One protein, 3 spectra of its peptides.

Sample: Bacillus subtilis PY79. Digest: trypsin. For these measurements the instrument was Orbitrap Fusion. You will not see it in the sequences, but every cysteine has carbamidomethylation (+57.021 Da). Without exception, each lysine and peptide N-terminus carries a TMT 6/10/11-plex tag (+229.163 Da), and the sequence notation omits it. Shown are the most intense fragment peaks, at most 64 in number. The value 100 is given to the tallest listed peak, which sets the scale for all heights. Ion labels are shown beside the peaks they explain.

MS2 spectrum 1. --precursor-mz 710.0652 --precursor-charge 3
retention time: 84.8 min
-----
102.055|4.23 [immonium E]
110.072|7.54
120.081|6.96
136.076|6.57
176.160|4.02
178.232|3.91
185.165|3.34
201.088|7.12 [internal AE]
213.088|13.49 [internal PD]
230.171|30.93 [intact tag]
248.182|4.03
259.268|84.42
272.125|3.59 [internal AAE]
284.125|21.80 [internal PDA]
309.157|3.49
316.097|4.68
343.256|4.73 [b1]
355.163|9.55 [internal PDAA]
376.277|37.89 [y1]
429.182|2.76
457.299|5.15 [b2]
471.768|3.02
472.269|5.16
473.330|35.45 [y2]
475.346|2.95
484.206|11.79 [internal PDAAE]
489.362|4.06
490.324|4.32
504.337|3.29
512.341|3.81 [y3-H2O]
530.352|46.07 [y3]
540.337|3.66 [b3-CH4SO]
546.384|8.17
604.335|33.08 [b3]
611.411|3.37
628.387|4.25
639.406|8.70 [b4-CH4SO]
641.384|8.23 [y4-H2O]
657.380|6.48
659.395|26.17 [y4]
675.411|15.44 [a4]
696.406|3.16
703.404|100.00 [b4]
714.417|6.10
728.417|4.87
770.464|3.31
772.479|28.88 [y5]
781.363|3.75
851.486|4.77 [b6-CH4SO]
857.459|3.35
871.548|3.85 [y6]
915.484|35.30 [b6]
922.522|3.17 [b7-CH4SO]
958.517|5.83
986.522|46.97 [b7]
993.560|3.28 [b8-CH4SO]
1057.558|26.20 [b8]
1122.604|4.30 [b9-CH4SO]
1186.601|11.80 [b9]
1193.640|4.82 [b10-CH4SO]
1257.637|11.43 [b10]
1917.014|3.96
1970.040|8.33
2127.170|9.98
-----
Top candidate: LNM[+15.9949]VPDAAEAVIEGPK
ID confidence: 99%
Lower-ranked matches: none found

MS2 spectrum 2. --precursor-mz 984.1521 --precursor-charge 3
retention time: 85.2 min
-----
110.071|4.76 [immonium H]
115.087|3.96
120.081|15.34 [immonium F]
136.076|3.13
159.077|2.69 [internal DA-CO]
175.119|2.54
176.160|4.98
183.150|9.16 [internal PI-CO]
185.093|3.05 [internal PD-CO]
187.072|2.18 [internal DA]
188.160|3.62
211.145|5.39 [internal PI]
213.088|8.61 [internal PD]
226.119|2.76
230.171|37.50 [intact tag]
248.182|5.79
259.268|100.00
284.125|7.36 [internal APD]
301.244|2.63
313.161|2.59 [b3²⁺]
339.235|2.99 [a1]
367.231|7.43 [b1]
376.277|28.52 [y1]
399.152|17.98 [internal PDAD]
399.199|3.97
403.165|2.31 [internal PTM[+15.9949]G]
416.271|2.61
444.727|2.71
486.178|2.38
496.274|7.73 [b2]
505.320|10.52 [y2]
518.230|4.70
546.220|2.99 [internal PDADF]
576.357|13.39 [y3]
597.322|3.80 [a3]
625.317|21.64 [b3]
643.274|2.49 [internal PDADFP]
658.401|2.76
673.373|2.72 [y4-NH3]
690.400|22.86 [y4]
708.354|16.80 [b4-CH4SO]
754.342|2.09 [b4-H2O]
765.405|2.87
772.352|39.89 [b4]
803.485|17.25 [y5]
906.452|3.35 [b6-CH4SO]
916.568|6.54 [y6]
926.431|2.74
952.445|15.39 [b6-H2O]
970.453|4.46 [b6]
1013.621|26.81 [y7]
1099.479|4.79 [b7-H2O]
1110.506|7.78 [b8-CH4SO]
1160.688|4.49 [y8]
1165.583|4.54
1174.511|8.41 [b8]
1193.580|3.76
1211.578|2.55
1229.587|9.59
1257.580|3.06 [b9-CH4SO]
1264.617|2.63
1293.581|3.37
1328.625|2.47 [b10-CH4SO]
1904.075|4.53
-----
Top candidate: HEEM[+15.9949]PTM[+15.9949]GFAPDADFPIINAEK
ID confidence: 99%
Lower-ranked matches: none found

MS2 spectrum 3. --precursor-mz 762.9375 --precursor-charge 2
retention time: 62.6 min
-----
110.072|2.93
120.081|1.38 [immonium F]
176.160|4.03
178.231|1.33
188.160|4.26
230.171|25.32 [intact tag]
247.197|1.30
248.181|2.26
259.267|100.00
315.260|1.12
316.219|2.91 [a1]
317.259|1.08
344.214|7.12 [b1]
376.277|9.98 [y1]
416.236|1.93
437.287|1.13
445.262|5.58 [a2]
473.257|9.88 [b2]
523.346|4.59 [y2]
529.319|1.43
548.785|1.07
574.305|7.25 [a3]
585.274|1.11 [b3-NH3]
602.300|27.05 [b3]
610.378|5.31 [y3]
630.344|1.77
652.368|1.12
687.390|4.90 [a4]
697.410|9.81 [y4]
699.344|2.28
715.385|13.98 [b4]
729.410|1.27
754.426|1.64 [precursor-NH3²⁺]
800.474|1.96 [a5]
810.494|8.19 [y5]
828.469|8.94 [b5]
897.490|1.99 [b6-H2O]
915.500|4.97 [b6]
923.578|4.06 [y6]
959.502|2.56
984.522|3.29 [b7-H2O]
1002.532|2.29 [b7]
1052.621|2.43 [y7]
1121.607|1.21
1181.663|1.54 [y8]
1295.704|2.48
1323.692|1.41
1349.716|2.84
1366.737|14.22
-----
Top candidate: NEEILSSFK
ID confidence: 99%
Lower-ranked matches: none found

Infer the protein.
Putative dipeptidase YtjP (ytjP, O34944).

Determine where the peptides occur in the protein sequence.
HEEMPTMGFAPDADFPIINAEK (163-184), LNMVPDAAEAVIEGPK (215-230), NEEILSSFK (231-239).

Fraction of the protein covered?
47 of 463 residues (10%).